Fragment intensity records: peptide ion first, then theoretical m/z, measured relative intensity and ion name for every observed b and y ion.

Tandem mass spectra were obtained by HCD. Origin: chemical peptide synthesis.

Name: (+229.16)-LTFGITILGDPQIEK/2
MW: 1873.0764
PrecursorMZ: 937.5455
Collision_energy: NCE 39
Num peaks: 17
147.113 18 y1+
276.155 18 y2+
343.254 100 b1+
389.239 27 y3+
444.302 38 b2+
517.298 6 y4+
591.370 27 b3+
614.351 58 y5+
648.392 78 b4+
761.476 68 b5+
786.399 3 y7+
862.524 95 b6+
899.483 2 y8+
975.608 44 b7+
1088.692 24 b8+
1145.713 9 b9+
1260.740 57 b10+

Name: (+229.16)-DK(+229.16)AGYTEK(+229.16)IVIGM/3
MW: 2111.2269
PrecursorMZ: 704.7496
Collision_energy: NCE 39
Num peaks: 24
150.058 24 y1+
207.080 36 y2+
320.164 8 y3+
345.197 92 b1+
351.731 28 b2++
387.250 36 b3++
415.760 64 b4++
497.292 52 b5++
547.816 40 b6++
612.337 100 b7++
702.455 12 b2+
773.492 12 b3+
790.966 68 b8++
830.514 12 b4+
847.508 40 b9++
884.526 8 y12++
889.574 12 y6+
897.042 20 b10++
993.577 16 b5+
1018.617 4 y7+
1094.625 8 b6+
1119.665 4 y8+
1223.667 24 b7+
1282.728 4 y9+

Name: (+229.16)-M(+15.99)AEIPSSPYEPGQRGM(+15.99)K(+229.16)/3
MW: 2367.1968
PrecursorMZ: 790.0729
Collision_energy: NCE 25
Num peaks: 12
377.206 12 b1+
509.787 100 y7++
577.285 12 b3+
690.369 33 b4+
704.366 12 y10++
839.925 54 y13++
896.467 21 y14++
960.988 8 y15++
961.486 17 b7+
996.507 17 y16++
1018.567 4 y7+
1350.645 29 b10+

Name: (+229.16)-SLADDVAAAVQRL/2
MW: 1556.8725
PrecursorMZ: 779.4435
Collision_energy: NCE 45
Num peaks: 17
132.102 3 y1+
288.203 12 y2+
317.202 70 b1+
430.286 28 b2+
501.323 15 b3+
515.330 4 y4+
586.367 3 y5+
616.350 27 b4+
657.404 3 y6+
728.441 5 y7+
731.377 100 b5+
827.510 15 y8+
830.446 36 b6+
901.483 17 b7+
942.537 10 y9+
972.520 10 b8+
1128.601 2 y11+

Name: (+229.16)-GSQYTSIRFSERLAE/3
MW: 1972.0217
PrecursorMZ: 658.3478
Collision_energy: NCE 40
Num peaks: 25
148.060 35 y1+
219.098 23 y2+
287.192 10 b1+
332.182 1 y3+
374.224 19 b2+
488.283 21 y4+
502.282 100 b3+
560.809 5 y9++
561.809 13 b8++
604.325 4 y10++
617.325 8 y5+
635.343 2 b9++
654.849 2 y11++
665.346 34 b4+
678.859 4 b10++
704.357 20 y6+
736.381 3 y12++
743.380 20 b11++
766.393 13 b5+
800.410 10 y13++
821.431 4 b12++
843.926 9 y14++
851.426 28 y7+
853.425 18 b6+
966.509 4 b7+

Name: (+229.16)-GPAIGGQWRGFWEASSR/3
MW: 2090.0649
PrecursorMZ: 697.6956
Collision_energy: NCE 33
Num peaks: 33
175.119 88 y1+
262.151 17 y2+
287.192 49 b1+
349.183 14 y3+
368.175 1 y6++
384.244 7 b2+
420.220 89 y4+
455.282 77 b3+
548.270 3 y9++
549.263 27 y5+
568.366 60 b4+
576.827 25 b9++
605.338 8 b10++
625.387 28 b5+
641.310 9 y10++
678.872 24 b11++
682.409 33 b6+
705.339 3 y11++
733.850 4 y12++
735.342 39 y6+
762.361 19 y13++
771.912 37 b12++
810.467 63 b7+
818.903 11 y14++
836.433 87 b13++
854.421 6 y15++
871.952 27 b14++
882.410 22 y7+
902.948 43 y16++
915.468 20 b15++
939.432 100 y8+
958.984 38 b16++
996.546 12 b8+

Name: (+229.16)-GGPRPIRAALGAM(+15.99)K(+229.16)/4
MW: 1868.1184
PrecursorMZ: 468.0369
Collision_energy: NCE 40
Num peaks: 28
262.159 4 y2++
287.192 13 b1+
297.678 1 y3++
299.187 57 b4++
321.873 23 b7+++
344.213 64 b2+
345.552 5 b8+++
369.231 10 b9+++
376.276 100 y1+
404.256 10 b6++
406.926 3 b10+++
425.933 12 b11+++
449.612 8 b12+++
482.306 6 b7++
509.311 78 y12+++
517.825 5 b8++
523.311 9 y2+
553.343 8 b9++
597.367 5 b4+
609.885 4 b10++
636.887 4 y10++
638.396 14 b11++
673.915 10 b12++
694.420 4 b5+
764.454 3 y5+
807.504 3 b6+
906.528 3 y7+
1034.642 1 b8+

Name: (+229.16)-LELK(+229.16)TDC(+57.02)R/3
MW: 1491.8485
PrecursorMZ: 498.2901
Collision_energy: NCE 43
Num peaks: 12
175.119 15 y1+
335.150 100 y2+
343.254 10 b1+
450.177 1 y3+
471.823 7 b4++
472.297 14 b2+
511.287 2 y6++
522.347 2 b5++
551.224 2 y4+
575.808 2 y7++
579.860 15 b6++
585.381 4 b3+

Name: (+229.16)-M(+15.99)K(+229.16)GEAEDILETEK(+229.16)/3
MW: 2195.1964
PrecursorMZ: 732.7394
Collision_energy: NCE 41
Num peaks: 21
376.276 95 y1+
377.206 4 b1+
460.767 9 b4++
496.286 4 b5++
505.318 55 y2+
560.807 5 b6++
606.366 100 y3+
618.321 68 b7++
674.863 9 b8++
731.405 5 b9++
735.409 82 y4+
848.493 61 y5+
910.506 11 y12++
920.528 4 b4+
961.577 32 y6+
1076.604 11 y7+
1205.646 5 y8+
1235.634 5 b7+
1276.683 7 y9+
1462.747 5 y11+
1820.935 4 b12+

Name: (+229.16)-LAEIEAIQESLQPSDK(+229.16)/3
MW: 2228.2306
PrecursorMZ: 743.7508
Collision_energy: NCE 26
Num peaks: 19
289.671 1 y3++
338.197 15 y4++
376.276 8 y1+
402.227 3 y5++
491.303 3 y2+
543.334 1 b3+
578.335 4 y3+
656.418 3 b4+
675.387 100 y4+
785.461 9 b5+
803.446 15 y5+
856.498 20 b6+
916.530 2 y6+
969.582 25 b7+
1003.562 3 y7+
1097.640 4 b8+
1132.605 1 y8+
1226.683 3 b9+
1313.715 1 b10+

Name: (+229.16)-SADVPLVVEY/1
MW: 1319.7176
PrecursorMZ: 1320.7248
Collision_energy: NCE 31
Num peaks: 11
311.124 1 y2+
317.202 3 b1+
388.239 4 b2+
503.266 100 b3+
602.335 70 b4+
699.387 15 b5+
719.397 7 y6+
812.472 44 b6+
911.540 47 b7+
1010.608 20 b8+
1139.651 13 b9+

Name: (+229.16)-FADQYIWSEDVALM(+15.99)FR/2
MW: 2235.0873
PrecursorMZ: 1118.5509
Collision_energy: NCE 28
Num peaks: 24
175.119 9 y1+
322.187 5 y2+
377.239 17 b1+
448.276 14 b2+
469.223 5 y3+
563.303 100 b3+
582.307 5 y4+
653.344 8 y5+
691.361 19 b4+
752.412 38 y6+
854.425 25 b5+
867.439 8 y7+
967.509 35 b6+
996.482 5 y8+
1083.514 13 y9+
1153.588 12 b7+
1240.620 3 b8+
1269.593 16 y10+
1369.663 5 b9+
1382.677 6 y11+
1484.690 13 b10+
1583.758 3 b11+
1654.795 2 b12+
1673.799 6 y13+

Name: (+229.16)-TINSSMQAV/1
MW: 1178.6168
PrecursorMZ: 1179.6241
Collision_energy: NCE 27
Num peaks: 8
331.218 17 b1+
444.302 35 b2+
558.345 33 b3+
645.377 32 b4+
732.409 44 b5+
863.449 56 b6+
991.508 100 b7+
1062.545 83 b8+

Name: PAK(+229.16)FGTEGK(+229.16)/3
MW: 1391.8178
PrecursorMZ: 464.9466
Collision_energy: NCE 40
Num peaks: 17
169.097 51 b2+
188.642 1 y1++
217.152 3 y2++
263.681 62 b3++
337.215 2 b4++
376.276 37 y1+
433.297 100 y2+
509.282 1 b8++
526.355 25 b3+
562.340 57 y3+
612.871 14 y7++
648.390 22 y8++
663.387 32 y4+
673.423 3 b4+
720.409 45 y5+
730.445 3 b5+
867.477 16 y6+